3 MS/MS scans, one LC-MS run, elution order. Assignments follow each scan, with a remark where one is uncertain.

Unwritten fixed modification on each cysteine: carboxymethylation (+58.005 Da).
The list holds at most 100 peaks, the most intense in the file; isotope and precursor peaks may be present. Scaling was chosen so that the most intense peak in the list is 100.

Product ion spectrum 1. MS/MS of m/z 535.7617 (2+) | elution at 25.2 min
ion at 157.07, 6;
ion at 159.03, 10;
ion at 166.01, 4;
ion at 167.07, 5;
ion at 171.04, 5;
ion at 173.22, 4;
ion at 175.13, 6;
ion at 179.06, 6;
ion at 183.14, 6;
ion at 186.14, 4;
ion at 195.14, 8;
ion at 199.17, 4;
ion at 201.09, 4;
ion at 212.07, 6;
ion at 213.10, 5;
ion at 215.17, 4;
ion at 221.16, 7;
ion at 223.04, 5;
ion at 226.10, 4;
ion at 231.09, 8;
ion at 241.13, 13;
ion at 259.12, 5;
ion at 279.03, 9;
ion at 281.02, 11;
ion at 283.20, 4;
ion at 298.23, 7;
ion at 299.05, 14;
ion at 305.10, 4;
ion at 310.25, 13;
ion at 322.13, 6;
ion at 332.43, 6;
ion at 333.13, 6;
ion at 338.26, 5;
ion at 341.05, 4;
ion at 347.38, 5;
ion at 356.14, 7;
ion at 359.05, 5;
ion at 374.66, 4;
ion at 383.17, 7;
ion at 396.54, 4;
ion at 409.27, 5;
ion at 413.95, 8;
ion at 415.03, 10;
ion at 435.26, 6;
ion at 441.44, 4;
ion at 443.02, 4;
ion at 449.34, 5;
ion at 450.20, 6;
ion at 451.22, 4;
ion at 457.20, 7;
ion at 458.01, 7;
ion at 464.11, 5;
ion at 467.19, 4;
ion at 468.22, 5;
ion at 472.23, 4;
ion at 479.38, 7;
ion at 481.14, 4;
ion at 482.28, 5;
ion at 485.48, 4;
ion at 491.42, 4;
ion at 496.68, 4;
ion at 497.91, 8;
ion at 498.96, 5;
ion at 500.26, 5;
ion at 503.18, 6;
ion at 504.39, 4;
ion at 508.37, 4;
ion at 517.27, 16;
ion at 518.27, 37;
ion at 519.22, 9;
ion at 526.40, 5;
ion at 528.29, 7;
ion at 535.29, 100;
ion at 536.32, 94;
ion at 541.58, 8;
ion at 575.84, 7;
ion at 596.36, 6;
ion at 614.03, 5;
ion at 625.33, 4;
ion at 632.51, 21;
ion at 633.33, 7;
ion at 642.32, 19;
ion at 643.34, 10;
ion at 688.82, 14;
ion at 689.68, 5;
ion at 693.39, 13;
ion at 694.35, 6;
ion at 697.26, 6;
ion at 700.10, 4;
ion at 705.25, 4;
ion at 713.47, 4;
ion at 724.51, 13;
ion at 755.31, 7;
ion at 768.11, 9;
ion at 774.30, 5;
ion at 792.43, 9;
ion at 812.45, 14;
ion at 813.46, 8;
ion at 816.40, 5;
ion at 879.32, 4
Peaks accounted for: a2 at 231.09, b2-18 at 241.13, b2 at 259.12, y2 at 310.25, y3 at 457.20, y4 at 528.29, y5 at 642.32, y5 M+1 at 643.34, y6 at 755.31, y7 at 812.45, y7 M+1 at 813.46
Match: EEGLNAFYK - very likely

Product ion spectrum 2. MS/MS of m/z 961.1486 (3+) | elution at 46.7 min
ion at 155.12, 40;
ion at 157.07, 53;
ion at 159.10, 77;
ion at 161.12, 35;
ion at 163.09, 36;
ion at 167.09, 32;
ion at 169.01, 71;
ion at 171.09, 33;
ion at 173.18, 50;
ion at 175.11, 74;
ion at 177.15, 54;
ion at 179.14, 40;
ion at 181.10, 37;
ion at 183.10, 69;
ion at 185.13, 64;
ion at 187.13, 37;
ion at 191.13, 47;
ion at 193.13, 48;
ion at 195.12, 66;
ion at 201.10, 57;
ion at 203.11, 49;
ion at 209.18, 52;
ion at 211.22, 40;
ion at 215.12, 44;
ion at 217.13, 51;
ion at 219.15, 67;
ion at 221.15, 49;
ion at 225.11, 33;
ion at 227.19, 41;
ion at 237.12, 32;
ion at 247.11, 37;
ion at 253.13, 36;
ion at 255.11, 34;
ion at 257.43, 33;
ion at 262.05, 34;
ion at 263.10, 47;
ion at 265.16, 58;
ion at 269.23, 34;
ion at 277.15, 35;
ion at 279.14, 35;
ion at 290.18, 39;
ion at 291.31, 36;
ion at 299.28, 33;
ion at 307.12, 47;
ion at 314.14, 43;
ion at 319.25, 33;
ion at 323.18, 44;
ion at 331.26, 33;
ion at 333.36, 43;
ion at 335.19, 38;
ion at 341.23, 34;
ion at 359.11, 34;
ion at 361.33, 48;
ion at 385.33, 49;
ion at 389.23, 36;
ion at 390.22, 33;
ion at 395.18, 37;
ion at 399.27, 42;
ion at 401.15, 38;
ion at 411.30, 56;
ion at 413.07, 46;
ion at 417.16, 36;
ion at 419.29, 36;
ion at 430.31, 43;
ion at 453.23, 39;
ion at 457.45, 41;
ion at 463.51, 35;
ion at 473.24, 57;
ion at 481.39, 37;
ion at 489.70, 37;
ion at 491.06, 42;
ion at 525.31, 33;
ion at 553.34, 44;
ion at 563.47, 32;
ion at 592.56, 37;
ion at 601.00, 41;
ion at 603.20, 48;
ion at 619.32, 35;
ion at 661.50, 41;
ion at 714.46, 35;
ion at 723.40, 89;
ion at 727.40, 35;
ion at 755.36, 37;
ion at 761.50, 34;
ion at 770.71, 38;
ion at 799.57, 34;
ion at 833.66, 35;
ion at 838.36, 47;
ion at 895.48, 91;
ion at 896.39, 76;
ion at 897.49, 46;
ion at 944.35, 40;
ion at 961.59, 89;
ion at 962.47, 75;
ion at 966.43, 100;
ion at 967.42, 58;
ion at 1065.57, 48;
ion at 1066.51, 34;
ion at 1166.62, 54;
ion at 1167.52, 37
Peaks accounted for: none made
Match: unassigned

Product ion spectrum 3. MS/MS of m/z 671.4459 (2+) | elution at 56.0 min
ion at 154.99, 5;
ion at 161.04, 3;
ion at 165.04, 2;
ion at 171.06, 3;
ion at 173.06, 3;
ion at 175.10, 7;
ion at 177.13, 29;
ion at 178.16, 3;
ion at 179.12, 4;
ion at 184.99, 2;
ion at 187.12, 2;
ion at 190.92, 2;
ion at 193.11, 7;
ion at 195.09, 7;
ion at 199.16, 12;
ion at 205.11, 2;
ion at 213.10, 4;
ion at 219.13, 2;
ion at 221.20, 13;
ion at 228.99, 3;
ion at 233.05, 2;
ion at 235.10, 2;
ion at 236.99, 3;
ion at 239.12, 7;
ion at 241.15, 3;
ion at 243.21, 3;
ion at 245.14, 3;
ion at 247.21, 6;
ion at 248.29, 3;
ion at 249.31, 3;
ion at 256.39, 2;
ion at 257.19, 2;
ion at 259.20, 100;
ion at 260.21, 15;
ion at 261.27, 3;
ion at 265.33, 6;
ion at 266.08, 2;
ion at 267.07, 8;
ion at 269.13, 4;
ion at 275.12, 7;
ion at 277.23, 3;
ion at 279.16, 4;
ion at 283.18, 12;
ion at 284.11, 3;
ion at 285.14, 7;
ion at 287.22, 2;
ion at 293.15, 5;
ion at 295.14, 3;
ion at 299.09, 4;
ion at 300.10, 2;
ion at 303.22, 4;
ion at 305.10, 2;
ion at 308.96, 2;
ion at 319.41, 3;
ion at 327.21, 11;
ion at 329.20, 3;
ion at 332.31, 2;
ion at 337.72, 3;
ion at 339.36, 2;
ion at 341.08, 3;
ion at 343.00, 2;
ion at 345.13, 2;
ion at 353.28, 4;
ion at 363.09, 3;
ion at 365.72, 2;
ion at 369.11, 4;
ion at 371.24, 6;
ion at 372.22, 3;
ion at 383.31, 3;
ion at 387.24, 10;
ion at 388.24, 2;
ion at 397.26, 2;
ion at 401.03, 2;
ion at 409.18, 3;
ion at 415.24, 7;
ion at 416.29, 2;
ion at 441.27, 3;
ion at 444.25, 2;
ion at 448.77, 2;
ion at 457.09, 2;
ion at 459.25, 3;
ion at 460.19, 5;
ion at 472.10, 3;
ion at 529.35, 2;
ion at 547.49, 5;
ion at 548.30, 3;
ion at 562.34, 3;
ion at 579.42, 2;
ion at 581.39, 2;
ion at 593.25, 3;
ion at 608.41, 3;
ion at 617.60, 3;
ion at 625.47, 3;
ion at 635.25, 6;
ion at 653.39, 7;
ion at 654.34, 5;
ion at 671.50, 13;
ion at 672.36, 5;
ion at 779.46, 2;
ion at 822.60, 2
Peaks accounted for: none made
Match: none found

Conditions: Sample source (organism): Mus musculus. Protease: trypsin. The measurements used Orbitrap Fusion Lumos as the mass spectrometer and HCD for fragmentation. Fragments were measured at unit resolution, so match them within 0.5 m/z.